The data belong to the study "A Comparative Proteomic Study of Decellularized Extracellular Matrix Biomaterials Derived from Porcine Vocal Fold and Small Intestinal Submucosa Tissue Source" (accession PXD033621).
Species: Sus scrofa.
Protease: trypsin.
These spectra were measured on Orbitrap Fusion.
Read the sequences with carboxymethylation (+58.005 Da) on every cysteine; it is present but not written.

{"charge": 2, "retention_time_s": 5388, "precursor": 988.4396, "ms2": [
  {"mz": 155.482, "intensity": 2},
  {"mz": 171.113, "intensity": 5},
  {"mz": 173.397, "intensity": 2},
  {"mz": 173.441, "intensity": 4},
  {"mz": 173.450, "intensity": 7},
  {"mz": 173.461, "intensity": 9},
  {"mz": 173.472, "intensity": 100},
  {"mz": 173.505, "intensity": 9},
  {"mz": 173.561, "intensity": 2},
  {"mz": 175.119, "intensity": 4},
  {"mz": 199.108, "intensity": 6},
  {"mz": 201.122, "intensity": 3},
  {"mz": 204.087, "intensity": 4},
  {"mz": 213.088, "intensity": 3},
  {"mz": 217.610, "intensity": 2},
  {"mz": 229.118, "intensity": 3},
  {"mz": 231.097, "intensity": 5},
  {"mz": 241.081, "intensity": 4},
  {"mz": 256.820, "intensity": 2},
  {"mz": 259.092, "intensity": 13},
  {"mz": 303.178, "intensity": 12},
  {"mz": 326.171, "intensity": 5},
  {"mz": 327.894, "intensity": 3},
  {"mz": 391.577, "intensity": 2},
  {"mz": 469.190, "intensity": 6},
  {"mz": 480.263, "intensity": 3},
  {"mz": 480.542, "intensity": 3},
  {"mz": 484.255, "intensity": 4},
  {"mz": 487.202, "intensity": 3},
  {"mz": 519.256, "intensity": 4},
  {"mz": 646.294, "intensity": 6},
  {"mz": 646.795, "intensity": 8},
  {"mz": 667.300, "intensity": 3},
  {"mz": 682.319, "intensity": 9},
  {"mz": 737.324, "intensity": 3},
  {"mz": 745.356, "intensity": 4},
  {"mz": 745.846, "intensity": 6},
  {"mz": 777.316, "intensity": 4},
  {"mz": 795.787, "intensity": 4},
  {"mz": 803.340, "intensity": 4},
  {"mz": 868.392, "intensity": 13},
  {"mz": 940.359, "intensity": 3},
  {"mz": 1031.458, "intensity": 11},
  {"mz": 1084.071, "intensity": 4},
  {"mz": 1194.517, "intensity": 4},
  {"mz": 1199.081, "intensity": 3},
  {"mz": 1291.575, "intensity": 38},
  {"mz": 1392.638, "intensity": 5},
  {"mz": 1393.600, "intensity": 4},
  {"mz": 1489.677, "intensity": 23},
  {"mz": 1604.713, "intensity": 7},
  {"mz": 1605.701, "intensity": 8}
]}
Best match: EEIDPTPYYWYTDQR
Probability: 99%
Runners-up: n/a
Theoretical neutral mass: 1974.8636 Da | Precursor mass error: +0.5 ppm | Explained intensity: 51% | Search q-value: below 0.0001 | Neutral mass: 1974.865 Da | Order taken from the database: T12-D13
Explained peaks: internal PT-CO 171.11, y1 175.12, internal PT 199.11, internal ID-CO 201.12, internal DP 213.09, internal ID 229.12, a2 231.10, b2-H2O 241.08, b2 259.09, y2 303.18, internal IDP 326.17, b4-H2O 469.19, b4 487.20, y4 519.26, y9 2+ 646.29, y9 2+ M+1 646.80, b6-H2O 667.30, y5 682.32, y11 2+ 745.36, y6 868.39, y7 1031.46, y8 1194.52, y9 1291.58, y10 1392.64, y11 1489.68, y12 1604.71